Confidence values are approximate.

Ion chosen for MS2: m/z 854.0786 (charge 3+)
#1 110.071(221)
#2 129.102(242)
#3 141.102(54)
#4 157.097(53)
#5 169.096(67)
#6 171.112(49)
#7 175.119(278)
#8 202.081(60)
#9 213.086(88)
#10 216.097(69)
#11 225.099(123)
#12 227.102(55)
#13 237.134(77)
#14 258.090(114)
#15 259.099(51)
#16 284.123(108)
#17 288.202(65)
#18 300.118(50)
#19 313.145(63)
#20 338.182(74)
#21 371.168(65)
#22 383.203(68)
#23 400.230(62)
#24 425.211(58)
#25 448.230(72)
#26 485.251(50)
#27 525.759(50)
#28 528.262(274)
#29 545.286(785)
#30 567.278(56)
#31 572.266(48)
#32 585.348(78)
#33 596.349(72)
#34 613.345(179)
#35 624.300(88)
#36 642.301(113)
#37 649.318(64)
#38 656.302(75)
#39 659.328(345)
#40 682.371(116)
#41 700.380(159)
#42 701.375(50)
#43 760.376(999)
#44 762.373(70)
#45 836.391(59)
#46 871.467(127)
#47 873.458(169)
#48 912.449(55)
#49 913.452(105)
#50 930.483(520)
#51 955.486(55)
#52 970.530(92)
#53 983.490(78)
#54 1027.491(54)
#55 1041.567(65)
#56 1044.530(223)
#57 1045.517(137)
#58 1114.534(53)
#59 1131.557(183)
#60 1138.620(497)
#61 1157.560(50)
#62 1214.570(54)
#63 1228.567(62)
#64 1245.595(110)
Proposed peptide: KFTVHSPDASSGTNSNGITNPC[Carbamidomethyl]IR
Confidence in the match: 99%
Chemical formula: C106H170N34O38S | Calculated monoisotopic mass: 2559.2136 Da | Error: +0.1 ppm | Neutral mass: 2559.214 Da
Fragment assignments:
- y1, 175.119
- y2, 288.202
- y3, 448.230
- y4, 545.286
- y5, 659.328
- y6, 760.376
- y7, 873.458
- y8, 930.483
- y9, 1044.530
- y10, 1131.557
- y11, 1245.595
- b5, 613.345
- b6, 700.380
- b8, 912.449
- b9, 983.490
- b11, 1157.560
- b12, 1214.570
- y4-NH3, 528.262
- y5-NH3, 642.301
- y8-NH3, 913.452
- y9-NH3, 1027.491
- y10-NH3, 1114.534
- y11-NH3, 1228.567
- b6-H2O, 682.371
- b13-H2O++, 649.318
- a5, 585.348
- int GI, 171.112
- int NS, 202.081
- int PD, 213.086
- int TN, 216.097
- int HS, 225.099
- int VH, 237.134
- int PC[Carbamidomethyl], 258.090
- int PDA, 284.123
- int SPD, 300.118
- int TVH, 338.182
- int TVHS, 425.211
- int FTVH, 485.251
- imm H, 110.071

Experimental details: Conditions of this sample: run type: standard. The spectra were recorded with HCD fragmentation. The peptides are synthetic standards.